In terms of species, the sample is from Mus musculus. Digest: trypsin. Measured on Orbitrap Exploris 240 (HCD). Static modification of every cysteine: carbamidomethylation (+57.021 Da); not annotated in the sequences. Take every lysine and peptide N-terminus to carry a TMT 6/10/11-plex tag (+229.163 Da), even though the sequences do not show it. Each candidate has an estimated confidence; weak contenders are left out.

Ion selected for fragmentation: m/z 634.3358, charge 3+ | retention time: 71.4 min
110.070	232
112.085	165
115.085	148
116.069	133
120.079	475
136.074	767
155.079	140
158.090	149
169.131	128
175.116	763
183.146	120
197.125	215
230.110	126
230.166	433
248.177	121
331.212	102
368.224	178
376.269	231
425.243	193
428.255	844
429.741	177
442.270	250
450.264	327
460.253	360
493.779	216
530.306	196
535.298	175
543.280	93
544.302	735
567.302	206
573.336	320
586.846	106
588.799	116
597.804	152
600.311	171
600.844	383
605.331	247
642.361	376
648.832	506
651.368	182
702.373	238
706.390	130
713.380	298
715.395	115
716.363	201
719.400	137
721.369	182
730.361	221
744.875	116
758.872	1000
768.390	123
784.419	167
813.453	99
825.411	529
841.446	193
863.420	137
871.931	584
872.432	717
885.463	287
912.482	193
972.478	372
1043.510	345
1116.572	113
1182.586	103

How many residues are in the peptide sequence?
14 residues.

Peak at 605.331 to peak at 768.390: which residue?
Observed 163.059, residue mass 163.063, matched to tyrosine (Y).

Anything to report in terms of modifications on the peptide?
No, there is none to report.

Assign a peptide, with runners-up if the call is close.
TELERAFGYYGPLR, 99%

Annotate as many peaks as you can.
y1 at 175.12, y4 at 442.27, y5 at 605.33, y6 at 768.39, y7 at 825.41, y8 at 972.48, y9 at 1043.51, y10++ at 600.31, y12++ at 721.37, b1 at 331.21, b2 at 460.25, b3 at 573.34, b4 at 702.37, b5++ at 429.74, b8++ at 567.30, b9++ at 648.83, b10++ at 730.36, b11++ at 758.87, y1-NH3 at 158.09, y3-NH3 at 368.22, y4-NH3 at 425.24, y10-NH3 at 1182.59, b5-NH3 at 841.45, b6-NH3 at 912.48, b8-NH3 at 1116.57, internal-GP at 155.08, R-NH3 immonium at 112.09, F immonium at 120.08, Y immonium at 136.07, cleaved tag at 230.17

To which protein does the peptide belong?
Serine/arginine-rich splicing factor 3 (Srsf3, P84104), residues 24 to 37.

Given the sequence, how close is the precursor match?
Compared with the calculated m/z (634.3421), the error amounts to -10.0 ppm.

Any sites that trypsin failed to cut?
The sequence shows 1: after R5.

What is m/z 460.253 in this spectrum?
The ion b2 accounts for m/z 460.253: the first 2 residues (TE), charge 1+.